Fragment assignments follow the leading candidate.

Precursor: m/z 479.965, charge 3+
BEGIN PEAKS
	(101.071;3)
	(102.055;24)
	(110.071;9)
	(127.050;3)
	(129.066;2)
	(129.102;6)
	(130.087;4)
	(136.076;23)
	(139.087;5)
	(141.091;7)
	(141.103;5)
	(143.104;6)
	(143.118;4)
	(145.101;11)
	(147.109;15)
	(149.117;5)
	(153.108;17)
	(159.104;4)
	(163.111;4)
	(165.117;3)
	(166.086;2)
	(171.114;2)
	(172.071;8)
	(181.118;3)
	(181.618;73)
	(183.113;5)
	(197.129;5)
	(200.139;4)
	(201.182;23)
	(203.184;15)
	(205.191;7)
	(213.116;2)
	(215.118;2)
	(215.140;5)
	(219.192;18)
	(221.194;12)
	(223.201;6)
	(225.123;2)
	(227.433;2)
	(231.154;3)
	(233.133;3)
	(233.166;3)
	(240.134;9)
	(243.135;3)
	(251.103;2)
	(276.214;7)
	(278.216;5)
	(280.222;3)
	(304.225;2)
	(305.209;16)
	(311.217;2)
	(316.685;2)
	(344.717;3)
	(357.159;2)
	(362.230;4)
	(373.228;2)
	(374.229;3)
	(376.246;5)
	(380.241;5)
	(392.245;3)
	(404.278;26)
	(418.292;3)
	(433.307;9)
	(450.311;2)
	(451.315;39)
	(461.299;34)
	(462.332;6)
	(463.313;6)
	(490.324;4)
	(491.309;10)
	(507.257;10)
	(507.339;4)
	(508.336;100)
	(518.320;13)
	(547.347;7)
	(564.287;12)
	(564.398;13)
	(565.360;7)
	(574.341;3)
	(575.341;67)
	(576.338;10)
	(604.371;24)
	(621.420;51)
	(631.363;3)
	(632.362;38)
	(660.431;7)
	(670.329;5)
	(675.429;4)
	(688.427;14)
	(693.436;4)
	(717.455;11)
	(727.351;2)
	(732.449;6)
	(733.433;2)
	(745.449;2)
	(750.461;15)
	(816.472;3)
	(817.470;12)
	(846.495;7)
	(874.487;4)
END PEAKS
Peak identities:
- 451.315: y1 +K[iTRAQ8plex]
- 564.398: y2 +I
- 621.420: y3 +G
- 311.217: y3^2
- 750.461: y4 +E
- 575.341: b3 +[iTRAQ8plex]-QAA
- 688.427: b4 +L
- 817.470: b5 +E
- 874.487: b6 +G
- 433.307: y1-H2O
- 732.449: y4-H2O
- 733.433: y4-NH3
- 547.347: a3
- 660.431: a4
- 846.495: a6
- 101.071: Q immonium
- 102.055: E immonium
- 305.209: cleaved tag
Leading candidate: [iTRAQ8plex]-QAALEGIK[iTRAQ8plex] - highly likely, 95%
Modifications: an iTRAQ 8-plex tag on the N-terminus and an iTRAQ 8-plex tag on K8
Bonds covered: 5 of 7
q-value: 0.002
Protein match: Interferon-related developmental regulator 1 (IFRD1, A0A452EZS8)
Protein's organism: Capra hircus
Observed mass: 1436.873 Da
Order not fixed by the main ion series: Q1-A3

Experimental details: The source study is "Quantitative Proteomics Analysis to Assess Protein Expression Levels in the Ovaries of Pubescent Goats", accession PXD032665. Source organism: Capra hircus. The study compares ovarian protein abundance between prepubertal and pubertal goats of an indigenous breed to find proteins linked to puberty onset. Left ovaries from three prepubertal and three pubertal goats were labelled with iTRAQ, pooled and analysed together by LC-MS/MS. The protease here was trypsin. Mass spectrometer: Q Exactive HF.